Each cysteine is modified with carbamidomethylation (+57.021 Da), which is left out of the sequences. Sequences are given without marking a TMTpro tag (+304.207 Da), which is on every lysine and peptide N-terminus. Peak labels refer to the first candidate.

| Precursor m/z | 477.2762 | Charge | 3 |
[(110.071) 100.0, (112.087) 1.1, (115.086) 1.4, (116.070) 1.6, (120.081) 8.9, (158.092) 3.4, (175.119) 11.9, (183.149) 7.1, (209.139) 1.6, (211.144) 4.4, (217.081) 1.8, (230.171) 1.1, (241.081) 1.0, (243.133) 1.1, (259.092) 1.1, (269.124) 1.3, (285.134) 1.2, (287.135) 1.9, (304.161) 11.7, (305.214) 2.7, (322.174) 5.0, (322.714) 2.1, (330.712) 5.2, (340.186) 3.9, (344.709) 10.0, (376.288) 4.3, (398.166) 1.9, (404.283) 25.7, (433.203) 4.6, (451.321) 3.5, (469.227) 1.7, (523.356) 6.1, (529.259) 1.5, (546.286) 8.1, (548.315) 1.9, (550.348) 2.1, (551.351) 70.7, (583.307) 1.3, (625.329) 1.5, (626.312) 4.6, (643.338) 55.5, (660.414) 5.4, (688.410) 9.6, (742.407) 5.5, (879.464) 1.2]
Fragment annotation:
* 175.119 = y1 +R
* 304.161 = y2 +E
* 433.203 = y3 +E
* 546.286 = y4 +L
* 643.338 = y5 +P
* 322.174 = y5^2
* 742.407 = y6 +V
* 879.464 = y7 +H
* 404.283 = b1 +V
* 551.351 = b2 +F
* 688.410 = b3 +H
* 344.709 = b3^2
* 158.092 = y1-NH3
* 287.135 = y2-NH3
* 529.259 = y4-NH3
* 625.329 = y5-H2O
* 626.312 = y5-NH3
* 376.288 = a1
* 523.356 = a2
* 660.414 = a3
* 183.149 = internal PL-CO
* 211.144 = internal PL
* 241.081 = internal EE-H2O
* 243.133 = internal LE
* 259.092 = internal EE
* 285.134 = internal FH
* 340.186 = internal PLE
* 469.227 = internal PLEE
* 110.071 = imm H
* 112.087 = imm R-NH3
* 120.081 = imm F
* 305.214 = intact tag
Assignment: VFHVPLEER
Est. probability: 99%
Other candidates: none found
Theoretical neutral mass: 1428.8050 Da
Error: +1.2 ppm
Bond coverage: 8 of 8
Precursor neutral mass: 1428.807 Da
Termini: one end was not made by the enzyme

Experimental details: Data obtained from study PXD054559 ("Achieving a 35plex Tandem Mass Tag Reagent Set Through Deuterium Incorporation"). Material from Homo sapiens was analysed. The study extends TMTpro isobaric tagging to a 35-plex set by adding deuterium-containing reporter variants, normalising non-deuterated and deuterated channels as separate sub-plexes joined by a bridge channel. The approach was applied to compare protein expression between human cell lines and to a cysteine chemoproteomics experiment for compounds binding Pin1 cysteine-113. Conditions of this sample: material: cells. Enzymatic digestion was performed using trypsin. Note that fragmentation was by HCD.